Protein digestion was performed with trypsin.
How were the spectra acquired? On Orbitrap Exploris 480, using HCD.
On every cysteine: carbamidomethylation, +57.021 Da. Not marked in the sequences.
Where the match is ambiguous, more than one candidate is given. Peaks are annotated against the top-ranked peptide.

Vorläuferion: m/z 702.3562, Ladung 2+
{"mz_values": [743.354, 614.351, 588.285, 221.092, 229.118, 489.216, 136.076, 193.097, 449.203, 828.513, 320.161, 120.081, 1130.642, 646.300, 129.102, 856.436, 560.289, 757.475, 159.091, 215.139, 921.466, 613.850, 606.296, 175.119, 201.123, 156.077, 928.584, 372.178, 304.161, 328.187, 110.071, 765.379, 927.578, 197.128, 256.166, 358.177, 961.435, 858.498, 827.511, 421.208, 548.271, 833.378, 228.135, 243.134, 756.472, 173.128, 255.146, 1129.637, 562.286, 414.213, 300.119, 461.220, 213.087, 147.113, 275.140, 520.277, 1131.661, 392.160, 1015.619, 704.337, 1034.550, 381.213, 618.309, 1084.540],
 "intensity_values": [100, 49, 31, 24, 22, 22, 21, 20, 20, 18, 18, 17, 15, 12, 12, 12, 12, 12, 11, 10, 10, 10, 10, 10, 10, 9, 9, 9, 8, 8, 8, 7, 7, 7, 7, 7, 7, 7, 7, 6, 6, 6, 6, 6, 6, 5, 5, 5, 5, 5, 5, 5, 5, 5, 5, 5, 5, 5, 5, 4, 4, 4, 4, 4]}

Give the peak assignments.
| m/z | ion |
|---|---|
| 156.077 | y1 |
| 255.146 | y2 |
| 646.300 | y5 |
| 743.354 | y6 |
| 372.178 | y6²⁺ |
| 856.436 | y7 |
| 1084.540 | y9 |
| 221.092 | b2 |
| 320.161 | b3 |
| 449.203 | b4 |
| 548.271 | b5 |
| 193.097 | a2 |
| 421.208 | a4 |
| 520.277 | a5 |
| 328.187 | internal VEV |
| 358.177 | internal PPY |
| 392.160 | internal PYM |
| 489.216 | internal PPYM |
| 588.285 | internal PPYMV |
| 110.071 | H immonium |
| 136.076 | Y immonium |

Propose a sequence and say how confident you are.
  GYVEVLPPYMVH	0.99

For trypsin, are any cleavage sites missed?
No site was missed.

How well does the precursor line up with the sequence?
Error +1.7 ppm vs. calculated m/z 702.3550.

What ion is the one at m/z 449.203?
m/z 449.203 is b4: the first 4 residues (GYVE), charge 1+.